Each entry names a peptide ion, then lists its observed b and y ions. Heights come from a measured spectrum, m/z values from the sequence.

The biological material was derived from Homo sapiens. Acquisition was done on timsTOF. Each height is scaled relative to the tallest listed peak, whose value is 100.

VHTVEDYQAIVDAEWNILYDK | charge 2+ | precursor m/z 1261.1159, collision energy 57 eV
338.182	61	b3
425.203	42	y3
538.287	63	y4
566.293	68	b5
844.384	22	b7
951.493	100	y7
972.442	87	b8
1043.479	48	b9
1156.563	42	b10
1255.632	49	b11
1266.600	50	y10
1478.753	46	y12

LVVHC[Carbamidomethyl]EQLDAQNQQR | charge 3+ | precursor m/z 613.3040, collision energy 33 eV
303.178	96	y2
369.684	51	b6++
430.204	35	y7++
431.236	22	y3
449.287	8	b4
490.255	46	b8++
545.279	100	y4
547.769	49	b9++
609.318	88	b5
615.297	64	y10++
673.338	84	y5
738.360	33	b6
744.375	35	y6
763.842	39	y12++
768.367	45	b13++
859.402	31	y7
866.419	37	b7
972.486	44	y8
1094.530	41	b9

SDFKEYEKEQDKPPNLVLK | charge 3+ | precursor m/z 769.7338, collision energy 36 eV
350.135	13	b3
390.753	51	y7++
454.800	26	y8++
472.349	27	y4
478.230	34	b4
578.761	44	b9++
586.392	33	y5
607.272	41	b5
640.864	53	y11++
683.445	21	y6
700.304	47	b11++
704.912	37	y12++
764.352	100	b12++
769.433	24	y13++
770.336	55	b6
780.498	52	y7
812.878	45	b13++
850.965	44	y14++
899.378	22	b7
908.593	32	y8
915.486	33	y15++
918.426	65	b15++
974.968	27	b16++
979.533	34	y16++
1023.620	5	y9
1053.068	17	y17++
1081.044	14	b18++
1151.678	32	y10

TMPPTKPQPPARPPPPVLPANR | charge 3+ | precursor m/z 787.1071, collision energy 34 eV
529.311	97	y10++
656.344	95	b6
669.404	76	y6
739.933	47	y14++
852.489	100	y16++
1064.113	30	y20++